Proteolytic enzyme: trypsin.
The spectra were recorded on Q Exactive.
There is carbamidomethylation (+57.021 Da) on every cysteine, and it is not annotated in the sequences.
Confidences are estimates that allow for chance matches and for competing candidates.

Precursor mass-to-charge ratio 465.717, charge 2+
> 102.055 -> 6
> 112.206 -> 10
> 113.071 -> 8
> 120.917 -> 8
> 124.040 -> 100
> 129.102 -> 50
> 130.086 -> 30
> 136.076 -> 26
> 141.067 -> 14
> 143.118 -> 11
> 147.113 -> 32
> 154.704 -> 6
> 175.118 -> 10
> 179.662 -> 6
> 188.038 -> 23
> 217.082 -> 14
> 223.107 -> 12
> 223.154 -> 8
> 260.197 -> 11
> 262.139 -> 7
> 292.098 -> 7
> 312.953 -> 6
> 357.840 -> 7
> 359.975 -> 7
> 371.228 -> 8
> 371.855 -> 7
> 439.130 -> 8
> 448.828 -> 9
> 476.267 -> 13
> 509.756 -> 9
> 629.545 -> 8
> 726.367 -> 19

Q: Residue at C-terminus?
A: K (lysine).

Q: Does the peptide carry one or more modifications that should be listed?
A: Yep: oxidation on M2.

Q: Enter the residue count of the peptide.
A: The peptide is 8 residues long.

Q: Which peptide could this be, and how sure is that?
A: GM(+15.99)SYSELK [99%]

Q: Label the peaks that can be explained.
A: 147.11 y1 | 260.20 y2 | 476.27 y4 | 726.37 y6 | 292.10 b3 | 129.10 y1-H2O | 130.09 y1-NH3 | 371.23 y3-H2O | 141.07 b2-CH4SO | 102.06 imm. E | 136.08 imm. Y